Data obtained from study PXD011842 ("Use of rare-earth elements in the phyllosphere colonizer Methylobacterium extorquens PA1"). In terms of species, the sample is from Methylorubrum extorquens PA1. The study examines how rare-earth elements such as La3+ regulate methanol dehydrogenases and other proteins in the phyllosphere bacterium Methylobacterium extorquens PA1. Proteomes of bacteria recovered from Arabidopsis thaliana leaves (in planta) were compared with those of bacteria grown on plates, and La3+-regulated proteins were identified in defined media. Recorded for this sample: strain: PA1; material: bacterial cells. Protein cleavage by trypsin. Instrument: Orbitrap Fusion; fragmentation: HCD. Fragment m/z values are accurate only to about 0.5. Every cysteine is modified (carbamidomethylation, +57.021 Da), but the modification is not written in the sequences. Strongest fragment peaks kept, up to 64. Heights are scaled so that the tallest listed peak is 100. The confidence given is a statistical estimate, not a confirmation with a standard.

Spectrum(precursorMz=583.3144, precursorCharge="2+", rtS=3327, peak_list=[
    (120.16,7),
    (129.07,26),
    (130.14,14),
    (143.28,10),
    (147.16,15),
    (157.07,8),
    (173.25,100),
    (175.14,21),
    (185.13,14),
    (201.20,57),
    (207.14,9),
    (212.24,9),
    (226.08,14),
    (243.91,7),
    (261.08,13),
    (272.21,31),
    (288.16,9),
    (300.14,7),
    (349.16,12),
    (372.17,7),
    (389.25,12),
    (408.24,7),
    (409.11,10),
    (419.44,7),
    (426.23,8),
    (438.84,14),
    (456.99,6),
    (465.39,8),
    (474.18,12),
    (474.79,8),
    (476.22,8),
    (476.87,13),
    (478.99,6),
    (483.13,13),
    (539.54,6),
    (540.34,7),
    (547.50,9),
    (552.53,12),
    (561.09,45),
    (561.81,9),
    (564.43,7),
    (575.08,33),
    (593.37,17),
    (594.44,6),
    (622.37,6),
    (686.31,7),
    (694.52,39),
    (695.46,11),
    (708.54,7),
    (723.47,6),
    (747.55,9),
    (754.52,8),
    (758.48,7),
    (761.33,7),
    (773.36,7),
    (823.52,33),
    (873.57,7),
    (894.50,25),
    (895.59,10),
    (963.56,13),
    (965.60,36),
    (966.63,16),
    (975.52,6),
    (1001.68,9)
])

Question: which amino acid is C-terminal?
Arginine, i.e. R.

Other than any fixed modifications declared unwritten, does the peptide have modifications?
No, there is none to report.

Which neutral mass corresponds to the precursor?
Computed: 1164.614 Da. Method: (m/z − 1.00728) × 2.

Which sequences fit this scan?
1) SLAAETGFTLR (prob. 0.99)

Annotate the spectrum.
| m/z | ion |
|---|---|
| 175.14 | y1 |
| 288.16 | y2 |
| 389.25 | y3 |
| 593.37 | y5 |
| 694.52 | y6 |
| 823.52 | y7 |
| 894.50 | y8 |
| 965.60 | y9 |
| 201.20 | b2 |
| 272.21 | b3 |
| 157.07 | y1-H2O |
| 173.25 | a2 |
| 963.56 | a10 |
| 120.16 | imm(F) |
| 594.44 | y5 13C |
| 695.46 | y6 13C |
| 895.59 | y8 13C |
| 966.63 | y9 13C |